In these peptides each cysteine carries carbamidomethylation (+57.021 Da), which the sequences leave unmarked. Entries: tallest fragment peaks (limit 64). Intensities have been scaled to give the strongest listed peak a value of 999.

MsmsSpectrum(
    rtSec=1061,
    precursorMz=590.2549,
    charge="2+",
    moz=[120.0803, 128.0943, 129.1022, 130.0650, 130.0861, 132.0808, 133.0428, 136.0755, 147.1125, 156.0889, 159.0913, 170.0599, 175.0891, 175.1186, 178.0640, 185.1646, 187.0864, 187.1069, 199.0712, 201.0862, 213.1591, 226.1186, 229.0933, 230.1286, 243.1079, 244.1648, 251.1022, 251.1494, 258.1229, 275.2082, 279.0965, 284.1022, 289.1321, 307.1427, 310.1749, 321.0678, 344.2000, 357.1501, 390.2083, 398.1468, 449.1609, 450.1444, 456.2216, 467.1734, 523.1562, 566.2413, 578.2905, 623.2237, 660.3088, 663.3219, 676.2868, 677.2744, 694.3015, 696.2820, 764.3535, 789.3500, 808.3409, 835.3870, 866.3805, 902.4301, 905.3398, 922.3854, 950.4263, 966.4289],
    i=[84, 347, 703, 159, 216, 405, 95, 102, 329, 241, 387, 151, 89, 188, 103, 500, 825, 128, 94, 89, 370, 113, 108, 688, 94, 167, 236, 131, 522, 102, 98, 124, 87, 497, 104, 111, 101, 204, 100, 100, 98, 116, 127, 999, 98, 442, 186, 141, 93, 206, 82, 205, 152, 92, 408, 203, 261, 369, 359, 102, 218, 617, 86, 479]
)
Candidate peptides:
* AWNNQVCCK (high)
Modified residues: only the fixed ones
Elemental formula: C48H74N16O15S2
Share of listed intensity explained: 44%
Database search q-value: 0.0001
Protein match: Host cell factor 1 (HCFC1, P51610)
Protein positions: 346-354
Order not fixed by the main ion series: A1-W2
Matched peaks: y1-H2O (129.10), y1-NH3 (130.09), imm. C(cam) (133.04), y1 (147.11), imm. W (159.09), a2 (230.13), b2 (258.12), y2-H2O (289.13), y2 (307.14), internal-NNQ (357.15), y3-H2O (449.16), y3-NH3 (450.14), internal-NNQV (456.22), y3 (467.17), y4 (566.24), y5-NH3 (677.27), y5 (694.30), y6 (808.34), y7 (922.39)

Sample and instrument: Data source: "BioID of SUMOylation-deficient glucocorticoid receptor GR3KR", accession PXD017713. Origin (species): Homo sapiens. Conditions of this sample: strain: Flp-In 293 T-REx; material: cells; genotype: BirA*-GR3KR SUMOylation-deficient glucocorticoid receptor (K277,293,703R), tetracycline-inducible; treatment: dexamethasone; time: 6 h; extract: Strep-Tactin biotin pull-down. The protein sample was treated with trypsin for digestion. Mass spectrometer: LTQ Orbitrap Elite. Fragmentation method: HCD.